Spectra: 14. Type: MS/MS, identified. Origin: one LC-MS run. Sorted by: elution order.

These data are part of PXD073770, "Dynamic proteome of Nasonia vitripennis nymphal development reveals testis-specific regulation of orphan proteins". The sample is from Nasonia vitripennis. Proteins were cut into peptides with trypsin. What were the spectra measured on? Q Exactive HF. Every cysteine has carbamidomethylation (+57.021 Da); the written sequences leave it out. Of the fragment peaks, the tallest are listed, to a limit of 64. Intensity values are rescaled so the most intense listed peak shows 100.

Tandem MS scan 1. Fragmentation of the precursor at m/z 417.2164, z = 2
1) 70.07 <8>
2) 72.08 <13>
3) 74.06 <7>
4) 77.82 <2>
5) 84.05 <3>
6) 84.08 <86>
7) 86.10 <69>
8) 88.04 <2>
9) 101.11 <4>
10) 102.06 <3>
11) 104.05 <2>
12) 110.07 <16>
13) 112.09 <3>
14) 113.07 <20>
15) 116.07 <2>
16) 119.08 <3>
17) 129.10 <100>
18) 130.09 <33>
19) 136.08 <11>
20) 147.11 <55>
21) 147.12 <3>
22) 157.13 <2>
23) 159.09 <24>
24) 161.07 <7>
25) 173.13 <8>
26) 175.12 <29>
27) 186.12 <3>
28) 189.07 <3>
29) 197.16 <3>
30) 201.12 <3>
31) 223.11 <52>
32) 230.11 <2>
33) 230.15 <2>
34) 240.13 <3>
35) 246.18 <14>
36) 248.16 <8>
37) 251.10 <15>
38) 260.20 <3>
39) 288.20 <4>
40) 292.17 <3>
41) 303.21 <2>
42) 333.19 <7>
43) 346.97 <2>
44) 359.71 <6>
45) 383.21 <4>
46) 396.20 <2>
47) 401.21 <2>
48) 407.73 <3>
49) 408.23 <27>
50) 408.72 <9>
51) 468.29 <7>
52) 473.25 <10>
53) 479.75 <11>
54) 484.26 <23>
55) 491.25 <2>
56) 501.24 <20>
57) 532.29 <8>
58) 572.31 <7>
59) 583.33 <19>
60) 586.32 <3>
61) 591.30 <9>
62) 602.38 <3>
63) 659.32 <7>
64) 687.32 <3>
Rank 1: SYVTAHR
Reliability: highly likely
Competing matches: nothing close
Monoisotopic mass: 832.4192 Da
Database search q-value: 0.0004
Labelled peaks: 223.11 a2; 175.12 y1; 484.26 y4; 583.33 y5; 110.07 immonium H; 251.10 b2; 72.08 immonium V; 136.08 immonium Y; 74.06 immonium T; 659.32 b6; 383.21 y3; 112.09 immonium R-NH3; 292.17 y5++

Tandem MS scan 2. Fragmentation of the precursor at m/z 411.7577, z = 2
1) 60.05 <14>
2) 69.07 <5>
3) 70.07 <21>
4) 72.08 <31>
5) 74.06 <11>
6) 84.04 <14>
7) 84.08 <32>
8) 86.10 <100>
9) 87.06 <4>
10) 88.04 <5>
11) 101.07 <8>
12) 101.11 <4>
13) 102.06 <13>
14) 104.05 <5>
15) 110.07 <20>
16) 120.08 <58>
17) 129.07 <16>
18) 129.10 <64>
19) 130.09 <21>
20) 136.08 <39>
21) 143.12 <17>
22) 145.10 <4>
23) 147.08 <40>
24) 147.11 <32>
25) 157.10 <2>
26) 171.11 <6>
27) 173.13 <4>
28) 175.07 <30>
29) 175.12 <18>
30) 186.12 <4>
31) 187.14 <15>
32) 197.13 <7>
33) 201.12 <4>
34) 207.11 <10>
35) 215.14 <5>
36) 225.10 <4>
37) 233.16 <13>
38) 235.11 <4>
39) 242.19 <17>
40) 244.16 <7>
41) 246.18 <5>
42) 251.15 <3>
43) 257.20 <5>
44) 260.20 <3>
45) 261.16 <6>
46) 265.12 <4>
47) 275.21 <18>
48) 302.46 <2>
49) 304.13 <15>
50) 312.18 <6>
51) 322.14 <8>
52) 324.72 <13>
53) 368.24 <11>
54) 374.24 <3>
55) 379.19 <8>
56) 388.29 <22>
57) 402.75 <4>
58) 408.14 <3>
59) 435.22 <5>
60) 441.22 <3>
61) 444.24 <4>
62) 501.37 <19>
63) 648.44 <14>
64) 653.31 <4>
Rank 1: SSFILKK
Reliability: almost certain
Competing matches: nothing close
Monoisotopic mass: 821.5011 Da
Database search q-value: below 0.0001
Labelled peaks: 86.10 immonium L/I; 129.10 y1-H2O; 120.08 immonium F; 147.08 a2; 84.08 immonium K-NH3; 147.11 y1; 175.07 b2; 388.29 y3; 130.09 y1-NH3; 501.37 y4; 275.21 y2; 242.19 LK internal; 304.13 b3-H2O; 648.44 y5; 60.05 a1; 324.72 y5++; 233.16 FI-CO internal; 368.24 y6++; 207.11 SF-CO internal; 322.14 b3; 261.16 FI internal; 435.22 b4; 257.20 y2-H2O; 402.75 p-H2O++; 235.11 SF internal; 101.11 immonium K; 374.24 FIL internal

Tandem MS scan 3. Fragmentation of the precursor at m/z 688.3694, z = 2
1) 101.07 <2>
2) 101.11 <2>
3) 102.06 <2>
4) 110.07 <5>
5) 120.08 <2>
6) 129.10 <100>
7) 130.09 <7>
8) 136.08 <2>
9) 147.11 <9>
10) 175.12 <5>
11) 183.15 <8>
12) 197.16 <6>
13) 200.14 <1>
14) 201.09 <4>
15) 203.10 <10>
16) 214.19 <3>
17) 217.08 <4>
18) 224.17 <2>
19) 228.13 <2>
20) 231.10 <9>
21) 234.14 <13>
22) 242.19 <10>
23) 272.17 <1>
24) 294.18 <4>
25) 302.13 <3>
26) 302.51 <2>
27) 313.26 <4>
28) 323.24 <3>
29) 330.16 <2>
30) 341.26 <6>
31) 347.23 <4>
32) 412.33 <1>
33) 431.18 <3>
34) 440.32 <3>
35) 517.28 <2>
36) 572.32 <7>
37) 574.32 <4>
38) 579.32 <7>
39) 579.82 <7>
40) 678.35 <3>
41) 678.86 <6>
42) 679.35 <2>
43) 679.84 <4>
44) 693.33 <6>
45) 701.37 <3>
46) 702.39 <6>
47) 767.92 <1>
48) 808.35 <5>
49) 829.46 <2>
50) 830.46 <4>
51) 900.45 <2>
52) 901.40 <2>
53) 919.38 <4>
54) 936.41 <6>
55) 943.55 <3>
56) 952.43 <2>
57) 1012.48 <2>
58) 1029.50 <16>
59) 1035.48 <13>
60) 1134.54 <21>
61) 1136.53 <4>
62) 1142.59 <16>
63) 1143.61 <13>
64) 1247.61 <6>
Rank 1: KIVVQDCGEIKS
Reliability: almost certain
Competing matches: nothing close
Monoisotopic mass: 1374.7177 Da
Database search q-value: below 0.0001
Labelled peaks: 1134.54 y10; 1142.59 b10; 1029.50 b9; 1035.48 y9; 234.14 y2; 242.19 b2; 936.41 y8; 693.33 y6; 341.26 b3; 808.35 y7; 919.38 y8-NH3; 313.26 a3; 679.84 p-NH3++; 347.23 y3; 440.32 b4; 214.19 a2; 323.24 b3-H2O; 900.45 b8; 224.17 b2-H2O; 101.11 a1; 1012.48 b9-NH3; 101.07 immonium Q; 102.06 immonium E; 412.33 a4

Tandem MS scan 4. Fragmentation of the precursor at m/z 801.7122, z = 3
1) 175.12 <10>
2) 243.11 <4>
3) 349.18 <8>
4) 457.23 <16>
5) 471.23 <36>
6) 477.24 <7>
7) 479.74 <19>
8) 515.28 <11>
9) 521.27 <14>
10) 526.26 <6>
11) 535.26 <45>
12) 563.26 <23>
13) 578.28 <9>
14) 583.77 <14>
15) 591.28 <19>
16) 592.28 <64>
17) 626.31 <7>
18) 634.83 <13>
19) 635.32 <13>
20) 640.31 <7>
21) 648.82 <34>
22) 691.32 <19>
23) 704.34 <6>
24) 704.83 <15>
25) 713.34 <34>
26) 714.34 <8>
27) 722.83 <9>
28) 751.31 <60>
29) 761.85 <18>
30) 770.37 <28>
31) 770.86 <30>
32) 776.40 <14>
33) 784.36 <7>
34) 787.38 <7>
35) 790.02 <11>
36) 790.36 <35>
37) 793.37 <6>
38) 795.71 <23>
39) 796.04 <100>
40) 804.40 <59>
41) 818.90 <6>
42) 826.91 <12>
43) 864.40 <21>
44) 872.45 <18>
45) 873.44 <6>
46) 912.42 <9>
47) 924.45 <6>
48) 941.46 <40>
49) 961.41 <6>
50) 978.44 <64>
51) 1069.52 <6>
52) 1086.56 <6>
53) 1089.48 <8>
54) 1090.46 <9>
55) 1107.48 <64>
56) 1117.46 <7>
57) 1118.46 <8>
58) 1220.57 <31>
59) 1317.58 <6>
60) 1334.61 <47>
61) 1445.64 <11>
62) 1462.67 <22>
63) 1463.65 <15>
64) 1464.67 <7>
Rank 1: QRYDQLHQNLENICNQSSR
Reliability: almost certain
Competing matches: nothing close
Monoisotopic mass: 2402.1146 Da
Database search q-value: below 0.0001
Labelled peaks: 796.04 p-NH3+++; 1107.48 y9; 978.44 y8; 592.28 b9++; 751.31 y6; 804.40 b6; 1334.61 y11; 535.26 b8++; 941.46 b7; 471.23 b7++; 648.82 b10++; 713.34 b11++; 1220.57 y10; 770.86 b12++ 13C; 770.37 b12++; 795.71 p-H2O+++; 563.26 b4; 1462.67 y12; 864.40 y7; 591.28 y5; 691.32 b5; 761.85 b12-NH3++; 704.83 b11-NH3++; 583.77 b9-NH3++; 776.40 a6; 826.91 b13++; 1445.64 y12-NH3; 175.12 y1; 1090.46 y9-NH3; 722.83 y12-H2O++; 912.42 y15-NH3++; 1089.48 y9-H2O; 349.18 y3; 787.38 b6-NH3; 640.31 b10-NH3++; 477.24 y4; 961.41 y8-NH3; 526.26 b8-H2O++; 1317.58 y11-NH3; 704.34 b11-H2O++; 1069.52 b8; 243.11 QN internal

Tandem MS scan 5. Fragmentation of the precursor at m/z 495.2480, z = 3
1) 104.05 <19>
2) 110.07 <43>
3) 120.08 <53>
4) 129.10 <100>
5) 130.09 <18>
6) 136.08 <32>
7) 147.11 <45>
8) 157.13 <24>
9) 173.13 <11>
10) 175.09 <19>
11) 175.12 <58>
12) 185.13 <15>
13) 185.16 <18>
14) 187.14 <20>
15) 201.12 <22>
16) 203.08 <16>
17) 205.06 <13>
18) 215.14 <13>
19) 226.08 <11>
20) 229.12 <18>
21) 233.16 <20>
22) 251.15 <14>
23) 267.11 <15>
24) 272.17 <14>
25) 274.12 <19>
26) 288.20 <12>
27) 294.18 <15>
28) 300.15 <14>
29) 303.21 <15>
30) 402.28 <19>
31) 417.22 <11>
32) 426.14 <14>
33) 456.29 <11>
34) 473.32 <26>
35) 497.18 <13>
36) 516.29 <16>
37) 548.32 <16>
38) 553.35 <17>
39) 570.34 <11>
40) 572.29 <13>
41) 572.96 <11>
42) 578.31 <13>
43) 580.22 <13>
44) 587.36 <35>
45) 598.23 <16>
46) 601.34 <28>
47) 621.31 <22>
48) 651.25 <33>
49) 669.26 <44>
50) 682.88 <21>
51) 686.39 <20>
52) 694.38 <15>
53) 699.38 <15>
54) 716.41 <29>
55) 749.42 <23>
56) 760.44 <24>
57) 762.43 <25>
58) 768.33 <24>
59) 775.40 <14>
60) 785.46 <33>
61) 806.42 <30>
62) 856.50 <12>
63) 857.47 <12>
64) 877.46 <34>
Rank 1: [+42.0106]-MDHATAVENAVKR
Reliability: almost certain
Competing matches: nothing close
Monoisotopic mass: 1482.7249 Da
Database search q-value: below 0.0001
Labelled peaks: 175.12 y1; 669.26 b6; 110.07 immonium H; 587.36 y5; 651.25 b6-H2O; 716.41 y6; 473.32 y4; 768.33 b7; 402.28 y3; 104.05 immonium M; 598.23 b5; 294.18 y5++; 699.38 y6-NH3; 303.21 y2; 300.15 AVE internal; 426.14 b3; 580.22 b5-H2O; 497.18 b4; 570.34 y5-NH3; 456.29 y4-NH3

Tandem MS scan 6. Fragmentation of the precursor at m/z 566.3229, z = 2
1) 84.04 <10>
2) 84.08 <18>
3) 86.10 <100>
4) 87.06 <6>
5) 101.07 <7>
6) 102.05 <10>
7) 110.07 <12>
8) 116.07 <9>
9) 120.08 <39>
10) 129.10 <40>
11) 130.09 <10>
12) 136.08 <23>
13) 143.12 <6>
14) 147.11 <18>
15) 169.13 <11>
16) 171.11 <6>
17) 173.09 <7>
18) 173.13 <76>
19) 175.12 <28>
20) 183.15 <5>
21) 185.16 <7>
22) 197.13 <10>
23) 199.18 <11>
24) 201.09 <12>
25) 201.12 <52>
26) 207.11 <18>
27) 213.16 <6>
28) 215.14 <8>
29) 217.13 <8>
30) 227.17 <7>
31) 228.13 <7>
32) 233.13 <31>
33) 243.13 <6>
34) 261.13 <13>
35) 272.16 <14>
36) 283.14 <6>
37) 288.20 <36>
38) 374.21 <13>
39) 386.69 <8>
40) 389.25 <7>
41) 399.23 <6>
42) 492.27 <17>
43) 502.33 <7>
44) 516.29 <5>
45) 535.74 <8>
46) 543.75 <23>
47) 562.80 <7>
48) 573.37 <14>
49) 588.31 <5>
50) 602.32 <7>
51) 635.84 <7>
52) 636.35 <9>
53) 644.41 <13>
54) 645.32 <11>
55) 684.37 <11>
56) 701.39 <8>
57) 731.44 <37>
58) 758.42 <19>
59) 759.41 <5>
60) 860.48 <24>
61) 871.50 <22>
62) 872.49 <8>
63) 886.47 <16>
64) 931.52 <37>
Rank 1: SLAESAALTLR
Reliability: almost certain
Competing matches: nothing close
Monoisotopic mass: 1130.6295 Da
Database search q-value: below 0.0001
Labelled peaks: 86.10 immonium L/I; 173.13 a2; 201.12 b2; 931.52 y9; 731.44 y7; 288.20 y2; 175.12 y1; 860.48 y8; 272.16 b3; 573.37 y5; 644.41 y6; 201.09 AE internal; 197.13 LT-H2O internal; 102.05 immonium E; 84.04 immonium E-H2O; 215.14 LT internal; 389.25 y3; 502.33 y4; 173.09 AE-CO internal

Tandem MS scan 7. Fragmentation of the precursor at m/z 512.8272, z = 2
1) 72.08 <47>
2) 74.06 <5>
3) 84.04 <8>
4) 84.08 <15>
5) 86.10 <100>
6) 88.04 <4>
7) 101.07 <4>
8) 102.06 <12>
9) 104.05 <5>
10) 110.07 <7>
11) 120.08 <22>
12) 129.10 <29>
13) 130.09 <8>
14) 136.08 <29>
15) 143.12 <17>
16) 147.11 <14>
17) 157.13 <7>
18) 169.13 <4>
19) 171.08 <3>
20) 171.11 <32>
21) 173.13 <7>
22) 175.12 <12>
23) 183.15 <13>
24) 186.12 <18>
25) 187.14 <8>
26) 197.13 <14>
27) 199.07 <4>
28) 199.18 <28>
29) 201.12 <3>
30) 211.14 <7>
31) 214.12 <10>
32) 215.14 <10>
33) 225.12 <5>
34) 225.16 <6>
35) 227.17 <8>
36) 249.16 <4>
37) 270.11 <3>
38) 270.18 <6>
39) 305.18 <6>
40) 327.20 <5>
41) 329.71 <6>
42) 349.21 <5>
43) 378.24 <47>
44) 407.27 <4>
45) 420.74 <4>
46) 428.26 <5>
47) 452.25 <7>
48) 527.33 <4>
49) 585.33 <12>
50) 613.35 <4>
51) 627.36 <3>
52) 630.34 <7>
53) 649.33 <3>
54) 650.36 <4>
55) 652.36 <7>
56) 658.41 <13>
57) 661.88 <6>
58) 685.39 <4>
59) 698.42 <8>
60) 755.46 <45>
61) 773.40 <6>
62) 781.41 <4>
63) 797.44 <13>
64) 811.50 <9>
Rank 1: GLVPPLVTTK
Reliability: highly likely
Competing matches: nothing close
Monoisotopic mass: 1023.6328 Da
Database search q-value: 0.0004
Labelled peaks: 86.10 immonium L/I; 378.24 y7++; 72.08 immonium V; 755.46 y7; 171.11 b2; 129.10 y1-H2O; 143.12 a2; 84.08 immonium K-NH3; 197.13 VP internal; 147.11 y1; 183.15 PL-CO internal; 658.41 y6; 130.09 y1-NH3; 211.14 PL internal; 173.13 VT-CO internal; 270.18 b3; 329.71 y6++; 74.06 immonium T; 349.21 y3; 407.27 LVPP internal; 169.13 VP-CO internal; 201.12 VT internal

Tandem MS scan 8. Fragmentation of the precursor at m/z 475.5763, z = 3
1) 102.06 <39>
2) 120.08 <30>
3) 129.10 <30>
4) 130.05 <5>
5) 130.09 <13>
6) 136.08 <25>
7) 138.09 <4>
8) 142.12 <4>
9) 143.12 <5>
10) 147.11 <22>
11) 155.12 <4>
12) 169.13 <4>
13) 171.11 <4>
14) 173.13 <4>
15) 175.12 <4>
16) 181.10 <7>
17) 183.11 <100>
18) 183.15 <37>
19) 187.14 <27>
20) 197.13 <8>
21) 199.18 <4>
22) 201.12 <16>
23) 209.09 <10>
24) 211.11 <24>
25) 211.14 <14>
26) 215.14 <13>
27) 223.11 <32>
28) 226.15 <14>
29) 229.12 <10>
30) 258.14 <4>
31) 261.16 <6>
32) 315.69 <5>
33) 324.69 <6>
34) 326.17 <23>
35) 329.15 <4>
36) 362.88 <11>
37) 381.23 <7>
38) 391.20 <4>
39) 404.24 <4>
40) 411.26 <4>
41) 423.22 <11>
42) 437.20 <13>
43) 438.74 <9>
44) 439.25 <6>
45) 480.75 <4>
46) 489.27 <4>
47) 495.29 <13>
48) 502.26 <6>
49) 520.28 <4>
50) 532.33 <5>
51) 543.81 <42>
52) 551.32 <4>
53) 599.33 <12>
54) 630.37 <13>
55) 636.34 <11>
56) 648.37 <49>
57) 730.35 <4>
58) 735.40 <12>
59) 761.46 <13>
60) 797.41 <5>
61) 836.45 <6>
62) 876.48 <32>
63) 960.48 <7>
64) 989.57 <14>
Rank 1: SYTLYLKDYMK
Reliability: highly likely
Competing matches: nothing close
Monoisotopic mass: 1423.7057 Da
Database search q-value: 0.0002
Labelled peaks: 223.11 a2; 129.10 y1-H2O; 136.08 immonium Y; 147.11 y1; 130.09 y1-NH3; 960.48 y7; 797.41 y6; 480.75 y7++

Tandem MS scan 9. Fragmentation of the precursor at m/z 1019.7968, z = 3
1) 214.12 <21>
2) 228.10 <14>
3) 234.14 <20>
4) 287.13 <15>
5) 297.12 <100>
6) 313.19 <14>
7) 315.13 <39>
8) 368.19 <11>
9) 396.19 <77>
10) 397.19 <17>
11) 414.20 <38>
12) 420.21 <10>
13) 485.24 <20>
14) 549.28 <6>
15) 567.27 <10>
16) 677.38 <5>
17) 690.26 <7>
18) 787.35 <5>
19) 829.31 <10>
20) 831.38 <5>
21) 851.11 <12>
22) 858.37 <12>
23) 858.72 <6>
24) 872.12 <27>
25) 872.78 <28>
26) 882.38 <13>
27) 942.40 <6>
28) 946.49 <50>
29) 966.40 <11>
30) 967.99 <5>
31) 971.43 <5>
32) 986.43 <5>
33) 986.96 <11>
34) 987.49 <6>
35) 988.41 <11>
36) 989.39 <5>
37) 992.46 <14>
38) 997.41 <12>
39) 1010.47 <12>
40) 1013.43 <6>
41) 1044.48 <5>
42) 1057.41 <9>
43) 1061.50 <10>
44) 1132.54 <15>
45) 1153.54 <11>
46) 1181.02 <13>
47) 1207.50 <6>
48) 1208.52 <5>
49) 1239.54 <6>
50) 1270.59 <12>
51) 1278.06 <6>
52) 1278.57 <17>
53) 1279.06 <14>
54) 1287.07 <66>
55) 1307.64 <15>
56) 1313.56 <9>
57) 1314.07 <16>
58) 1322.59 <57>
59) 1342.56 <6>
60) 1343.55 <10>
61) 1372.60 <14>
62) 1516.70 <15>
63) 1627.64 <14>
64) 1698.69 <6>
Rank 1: [+42.0106]-ANSVAPDSWEQQADNNGVADGPDKSVESK
Reliability: highly likely
Competing matches: nothing close
Monoisotopic mass: 3056.3595 Da
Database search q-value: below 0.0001
Labelled peaks: 297.12 b3-H2O; 396.19 b4-H2O; 1287.07 y24++; 1322.59 y25++; 946.49 y9; 315.13 b3; 414.20 b4; 234.14 y2; 485.24 b5; 1278.57 y24-NH3++; 1314.07 y25-NH3++; 1132.54 y11; 287.13 a3; 228.10 b2; 1181.02 y22++; 1061.50 y10; 1278.06 y24-H2O++; 549.28 y5; 677.38 y6; 1044.48 y20++; 971.43 y19-NH3++

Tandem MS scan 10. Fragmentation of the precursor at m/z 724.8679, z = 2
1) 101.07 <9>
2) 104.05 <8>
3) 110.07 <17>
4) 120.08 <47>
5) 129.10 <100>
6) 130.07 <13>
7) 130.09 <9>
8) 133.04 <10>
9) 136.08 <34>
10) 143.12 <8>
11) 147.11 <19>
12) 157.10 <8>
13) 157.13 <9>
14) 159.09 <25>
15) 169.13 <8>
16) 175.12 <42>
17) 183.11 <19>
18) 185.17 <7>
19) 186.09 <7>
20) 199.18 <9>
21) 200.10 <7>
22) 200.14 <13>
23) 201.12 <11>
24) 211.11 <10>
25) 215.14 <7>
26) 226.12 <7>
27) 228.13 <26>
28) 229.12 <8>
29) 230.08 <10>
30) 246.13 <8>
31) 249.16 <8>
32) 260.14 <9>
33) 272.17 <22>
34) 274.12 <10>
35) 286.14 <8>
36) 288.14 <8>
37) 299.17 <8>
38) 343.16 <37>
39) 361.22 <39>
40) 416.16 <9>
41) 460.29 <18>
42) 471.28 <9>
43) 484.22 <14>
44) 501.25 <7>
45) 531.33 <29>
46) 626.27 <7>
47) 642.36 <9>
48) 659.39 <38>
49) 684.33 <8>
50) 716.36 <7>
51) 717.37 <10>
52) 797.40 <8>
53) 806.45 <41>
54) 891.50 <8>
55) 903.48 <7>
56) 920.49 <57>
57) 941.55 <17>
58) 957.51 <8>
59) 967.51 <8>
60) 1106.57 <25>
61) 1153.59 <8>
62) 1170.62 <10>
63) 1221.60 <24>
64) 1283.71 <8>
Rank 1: LNDWNFQAVSVR
Reliability: almost certain
Competing matches: nothing close
Monoisotopic mass: 1447.7208 Da
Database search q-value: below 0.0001
Labelled peaks: 920.49 y8; 120.08 immonium F; 175.12 y1; 806.45 y7; 361.22 y3; 659.39 y6; 343.16 b3; 531.33 y5; 228.13 b2; 159.09 immonium W; 1106.57 y9; 1221.60 y10; 460.29 y4; 200.14 a2; 211.11 b2-NH3; 230.08 ND internal; 101.07 immonium Q; 416.16 NDW internal; 299.17 QAV internal; 903.48 y8-NH3; 716.36 p-NH3++; 200.10 QA internal

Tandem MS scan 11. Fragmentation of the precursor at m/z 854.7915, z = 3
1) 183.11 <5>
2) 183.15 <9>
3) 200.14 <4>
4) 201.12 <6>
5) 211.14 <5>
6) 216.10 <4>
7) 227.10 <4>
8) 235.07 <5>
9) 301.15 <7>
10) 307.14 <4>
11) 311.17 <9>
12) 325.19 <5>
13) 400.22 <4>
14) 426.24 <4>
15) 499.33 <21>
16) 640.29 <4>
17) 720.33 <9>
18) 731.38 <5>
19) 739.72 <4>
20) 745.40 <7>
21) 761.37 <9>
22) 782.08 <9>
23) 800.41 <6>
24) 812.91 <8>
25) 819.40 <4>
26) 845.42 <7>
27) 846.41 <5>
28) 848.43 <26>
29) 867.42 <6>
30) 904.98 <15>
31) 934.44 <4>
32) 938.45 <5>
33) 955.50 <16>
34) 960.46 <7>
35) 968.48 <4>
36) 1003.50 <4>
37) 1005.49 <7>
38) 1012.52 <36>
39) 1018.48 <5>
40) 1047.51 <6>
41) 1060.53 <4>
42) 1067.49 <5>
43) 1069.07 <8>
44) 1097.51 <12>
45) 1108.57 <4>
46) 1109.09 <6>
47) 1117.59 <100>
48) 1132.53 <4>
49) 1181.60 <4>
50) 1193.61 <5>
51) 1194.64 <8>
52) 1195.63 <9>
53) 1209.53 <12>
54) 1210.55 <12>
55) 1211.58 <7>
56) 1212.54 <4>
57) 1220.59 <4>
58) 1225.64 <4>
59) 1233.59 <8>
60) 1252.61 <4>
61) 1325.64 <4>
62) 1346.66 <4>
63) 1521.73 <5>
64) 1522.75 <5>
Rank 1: LSQPINTIAYTVGDRDTLTSVAAR
Reliability: highly likely
Competing matches: nothing close
Monoisotopic mass: 2561.3449 Da
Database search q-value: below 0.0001
Labelled peaks: 1117.59 y21++; 1012.52 y19++; 848.43 y16++; 955.50 y18++; 904.98 y17++; 311.17 b3-H2O; 183.15 PI-CO internal; 1194.64 b23++; 1069.07 y20++; 812.91 y15++; 745.40 y21+++; 1109.09 y21-NH3++; 201.12 b2; 325.19 PIN internal; 731.38 y14++; 211.14 PI internal; 183.11 b2-H2O; 1181.60 y22++; 400.22 NTIA internal; 1108.57 y21-H2O++; 216.10 SQ internal; 426.24 b4
Probably mixed in: M[+15.9949]SELGELDVPEGDFR, charge 2, m/z 855.39; its peaks: 235.07 b2; 720.33 y6; 819.40 y7; 1047.51 y9; 1346.66 y12

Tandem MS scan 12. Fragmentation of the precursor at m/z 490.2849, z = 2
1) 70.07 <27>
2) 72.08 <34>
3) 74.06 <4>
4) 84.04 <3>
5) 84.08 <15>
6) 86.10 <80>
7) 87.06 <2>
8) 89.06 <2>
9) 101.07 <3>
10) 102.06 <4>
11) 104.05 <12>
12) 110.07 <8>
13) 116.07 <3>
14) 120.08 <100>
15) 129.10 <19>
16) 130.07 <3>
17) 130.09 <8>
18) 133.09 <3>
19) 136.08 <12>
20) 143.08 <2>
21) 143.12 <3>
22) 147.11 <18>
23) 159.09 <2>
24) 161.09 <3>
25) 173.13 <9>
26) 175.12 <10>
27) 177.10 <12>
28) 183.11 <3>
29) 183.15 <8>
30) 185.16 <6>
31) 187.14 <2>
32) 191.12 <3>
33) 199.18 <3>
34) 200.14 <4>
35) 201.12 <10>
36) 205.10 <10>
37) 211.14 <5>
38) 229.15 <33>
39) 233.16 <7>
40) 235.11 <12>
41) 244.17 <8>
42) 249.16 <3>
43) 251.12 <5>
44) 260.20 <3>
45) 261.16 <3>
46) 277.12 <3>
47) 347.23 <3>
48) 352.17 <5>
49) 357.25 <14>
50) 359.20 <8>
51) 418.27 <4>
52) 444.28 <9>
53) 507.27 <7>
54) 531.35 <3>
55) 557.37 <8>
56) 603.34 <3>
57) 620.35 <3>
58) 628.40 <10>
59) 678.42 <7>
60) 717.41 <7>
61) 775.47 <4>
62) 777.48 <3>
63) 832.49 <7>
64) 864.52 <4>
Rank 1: FGFAISPLK
Reliability: almost certain
Competing matches: nothing close
Monoisotopic mass: 978.5539 Da
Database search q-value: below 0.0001
Labelled peaks: 120.08 immonium F; 86.10 immonium L/I; 70.07 immonium P; 129.10 y1-H2O; 147.11 y1; 84.08 immonium K-NH3; 357.25 y3; 177.10 a2; 205.10 b2; 201.12 IS internal; 628.40 y6; 444.28 y4; 173.13 IS-CO internal; 183.15 PL-CO internal; 557.37 y5; 130.09 y1-NH3; 832.49 y8; 211.14 PL internal; 352.17 b3; 775.47 y7; 183.11 IS-H2O internal; 260.20 y2

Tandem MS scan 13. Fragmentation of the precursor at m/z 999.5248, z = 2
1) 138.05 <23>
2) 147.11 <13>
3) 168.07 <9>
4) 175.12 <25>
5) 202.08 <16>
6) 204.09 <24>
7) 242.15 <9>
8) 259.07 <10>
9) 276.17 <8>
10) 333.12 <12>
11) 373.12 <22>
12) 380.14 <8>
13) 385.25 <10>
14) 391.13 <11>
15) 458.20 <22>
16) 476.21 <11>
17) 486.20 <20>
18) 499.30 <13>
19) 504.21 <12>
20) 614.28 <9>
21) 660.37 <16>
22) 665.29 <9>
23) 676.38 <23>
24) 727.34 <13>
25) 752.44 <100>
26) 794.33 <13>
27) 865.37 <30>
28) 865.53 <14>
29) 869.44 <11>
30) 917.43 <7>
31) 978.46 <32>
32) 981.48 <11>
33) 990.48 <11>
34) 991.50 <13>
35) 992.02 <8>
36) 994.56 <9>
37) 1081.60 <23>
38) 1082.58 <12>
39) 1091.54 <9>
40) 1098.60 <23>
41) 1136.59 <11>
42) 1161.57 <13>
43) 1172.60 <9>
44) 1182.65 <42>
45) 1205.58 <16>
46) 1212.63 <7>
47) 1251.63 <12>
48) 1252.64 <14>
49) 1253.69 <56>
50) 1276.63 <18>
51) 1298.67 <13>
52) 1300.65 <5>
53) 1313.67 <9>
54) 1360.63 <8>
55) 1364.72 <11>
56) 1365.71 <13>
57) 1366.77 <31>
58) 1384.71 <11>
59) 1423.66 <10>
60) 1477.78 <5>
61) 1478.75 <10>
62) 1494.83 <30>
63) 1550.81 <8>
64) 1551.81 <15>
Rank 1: EM[+15.9949]NIQLATSEIPGVNPIR
Reliability: almost certain
Competing matches: nothing close
Monoisotopic mass: 1997.0252 Da
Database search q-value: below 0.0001
Labelled peaks: 752.44 y7; 1253.69 y12; 1182.65 y11; 1366.77 y13; 1494.83 y14; 175.12 y1; 1081.60 y10; 373.12 b3-H2O; 486.20 b4-H2O; 865.53 y8; 499.30 y4; 727.34 b6-H2O; 504.21 b4; 476.21 a4; 391.13 b3; 385.25 y3; 259.07 b2-H2O; 242.15 IQ internal; 994.56 y9; 917.43 b8
Probably mixed in: SNMLSVIDSFNKPSTSLR, charge 2, m/z 998.51; its peaks: 202.08 b2; 333.12 b3; 660.37 y6; 1251.63 y11; 1364.72 y12

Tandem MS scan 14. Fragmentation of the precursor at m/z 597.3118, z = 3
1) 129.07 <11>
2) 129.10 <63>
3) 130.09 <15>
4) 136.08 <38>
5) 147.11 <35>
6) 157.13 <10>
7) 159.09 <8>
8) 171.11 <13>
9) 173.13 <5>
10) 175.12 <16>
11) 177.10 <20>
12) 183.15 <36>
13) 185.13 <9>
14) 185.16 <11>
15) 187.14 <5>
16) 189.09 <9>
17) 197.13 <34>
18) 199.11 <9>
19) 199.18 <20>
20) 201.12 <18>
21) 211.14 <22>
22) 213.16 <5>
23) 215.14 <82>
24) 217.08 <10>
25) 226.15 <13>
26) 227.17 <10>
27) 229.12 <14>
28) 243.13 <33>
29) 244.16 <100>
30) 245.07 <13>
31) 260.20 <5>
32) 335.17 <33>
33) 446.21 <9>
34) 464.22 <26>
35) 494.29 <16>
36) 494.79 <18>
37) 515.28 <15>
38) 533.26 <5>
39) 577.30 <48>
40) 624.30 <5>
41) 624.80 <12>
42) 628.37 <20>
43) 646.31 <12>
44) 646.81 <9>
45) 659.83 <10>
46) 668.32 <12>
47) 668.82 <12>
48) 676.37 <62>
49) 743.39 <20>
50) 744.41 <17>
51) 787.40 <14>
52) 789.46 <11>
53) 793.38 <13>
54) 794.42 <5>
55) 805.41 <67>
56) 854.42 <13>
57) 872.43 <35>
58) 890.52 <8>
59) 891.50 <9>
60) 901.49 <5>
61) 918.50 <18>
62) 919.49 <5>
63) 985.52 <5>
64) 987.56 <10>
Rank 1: DGKTLIDELEVIEGMK
Reliability: almost certain
Competing matches: nothing close
Monoisotopic mass: 1788.9179 Da
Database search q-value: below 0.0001
Labelled peaks: 805.41 y7; 129.10 y1-H2O; 676.37 y6; 577.30 y5; 147.11 y1; 872.43 b8; 335.17 y3; 464.22 y4; 628.37 b6; 743.39 b7; 918.50 y8; 130.09 y1-NH3; 515.28 b5; 787.40 y7-H2O; 854.42 b8-H2O; 446.21 y4-H2O; 985.52 b9